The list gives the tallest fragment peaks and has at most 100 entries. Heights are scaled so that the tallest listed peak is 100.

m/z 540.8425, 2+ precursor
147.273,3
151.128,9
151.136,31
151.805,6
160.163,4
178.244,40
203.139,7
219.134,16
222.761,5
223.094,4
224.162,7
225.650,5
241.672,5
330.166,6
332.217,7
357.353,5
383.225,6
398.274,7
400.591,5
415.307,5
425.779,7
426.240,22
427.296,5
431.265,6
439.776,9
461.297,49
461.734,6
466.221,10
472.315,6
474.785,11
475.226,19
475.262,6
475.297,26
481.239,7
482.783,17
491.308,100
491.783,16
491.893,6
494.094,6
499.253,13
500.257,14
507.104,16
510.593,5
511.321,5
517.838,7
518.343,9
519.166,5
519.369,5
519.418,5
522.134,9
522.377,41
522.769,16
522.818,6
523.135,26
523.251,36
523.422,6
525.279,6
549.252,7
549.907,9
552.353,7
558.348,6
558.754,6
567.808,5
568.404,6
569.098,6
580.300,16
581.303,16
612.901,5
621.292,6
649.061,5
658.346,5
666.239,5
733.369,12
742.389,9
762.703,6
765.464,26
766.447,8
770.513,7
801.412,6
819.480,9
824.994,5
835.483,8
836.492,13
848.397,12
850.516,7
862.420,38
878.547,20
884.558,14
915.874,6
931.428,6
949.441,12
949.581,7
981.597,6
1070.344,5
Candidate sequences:
* VPNKLGGVLAL - confident, 99%
Molecular formula: C50H89N13O13
Backbone bonds with an ion: 8 of 10
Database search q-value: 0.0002
Taxon: Homo sapiens
Order not fixed by the main ion series: K4-L5, G7-V8
Peaks accounted for: y(2) (203.139) | y(5) (472.315) | y(8) (770.513) | y(9) (884.558) | y(10) (981.597) | y(10)²⁺ (491.308) | b(5) (552.353) | b(8) (765.464) | b(9) (878.547) | b(9)²⁺ (439.776) | b(10) (949.581) | b(10)²⁺ (475.297) | b(9)-NH3²⁺ (431.265)

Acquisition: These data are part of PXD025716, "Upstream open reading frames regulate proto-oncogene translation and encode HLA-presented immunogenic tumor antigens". The sample derives from Homo sapiens. Conditions of this sample: material: CD34-enriched hematopoietic progenitor cells from mobilized blood; clinical group: benign (no hematological malignancy); extract: HLA class I peptides (W6/32 immunoaffinity); method: nano-LC-MS/MS, Orbitrap Fusion Lumos, CID, positive. No protease was used to prepare these peptides. Peptide fragmentation: CID.